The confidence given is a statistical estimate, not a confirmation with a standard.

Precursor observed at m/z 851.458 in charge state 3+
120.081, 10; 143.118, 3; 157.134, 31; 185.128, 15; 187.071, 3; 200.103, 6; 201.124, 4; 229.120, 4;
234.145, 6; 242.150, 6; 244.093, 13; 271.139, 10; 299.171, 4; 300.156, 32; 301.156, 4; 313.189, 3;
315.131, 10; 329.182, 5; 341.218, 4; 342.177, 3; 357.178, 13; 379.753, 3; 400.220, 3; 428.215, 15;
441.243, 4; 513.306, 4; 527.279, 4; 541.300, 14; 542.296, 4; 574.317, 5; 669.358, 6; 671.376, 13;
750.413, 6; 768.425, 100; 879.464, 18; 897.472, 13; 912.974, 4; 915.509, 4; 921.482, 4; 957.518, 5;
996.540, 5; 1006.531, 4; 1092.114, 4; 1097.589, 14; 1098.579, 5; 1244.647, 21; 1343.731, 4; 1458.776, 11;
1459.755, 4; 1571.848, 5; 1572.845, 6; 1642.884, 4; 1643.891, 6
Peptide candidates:
  ALDAGIVAQAALDVFTVEPPPKDSK, 0.99
Molecular formula: C115H186N28O37
Calculated mass: 2551.3534 Da
Matched intensity: 87%
Bond coverage: 17 of 24
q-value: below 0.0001
Species: Solanum lycopersicum
Order not shown by the fragments: A1-L2, A4-G5, V7-A8, Q9-A10, P21-D23, S24-K25
Peak annotations: y2 at 234.145; y5 at 574.317; y6 at 671.376; y7 at 768.425; y8 at 897.472; y9 at 996.540; y10 at 1097.589; y11 at 1244.647; y12 at 1343.731; y13 at 1458.776; y14 at 1571.848; y15 at 1642.884; y17²⁺ at 921.482; y19²⁺ at 1006.531; b2 at 185.128; b3 at 300.156; b5 at 428.215; b6 at 541.300; y7-H2O at 750.413; y8-H2O at 879.464; y17-NH3²⁺ at 912.974; a2 at 157.134; a5 at 400.220; a6 at 513.306; internal-DA at 187.071; internal-AQ at 200.103; internal-TV at 201.124; internal-LD at 229.120; internal-AGI at 242.150; internal-DAG at 244.093; internal-AQA at 271.139; internal-VAQ at 299.171; internal-AGIV at 341.218; internal-AQAA at 342.177; internal-LDAG at 357.178; F immonium at 120.081; y14 13C at 1572.845; y15 13C at 1643.891

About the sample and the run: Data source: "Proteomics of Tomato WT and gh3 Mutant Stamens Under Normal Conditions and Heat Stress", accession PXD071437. The sample was obtained from Solanum lycopersicum. The sample: strain: Micro-Tom; material: stamens from 10 mm floral buds. enzyme=trypsin. Data acquired on Q Exactive.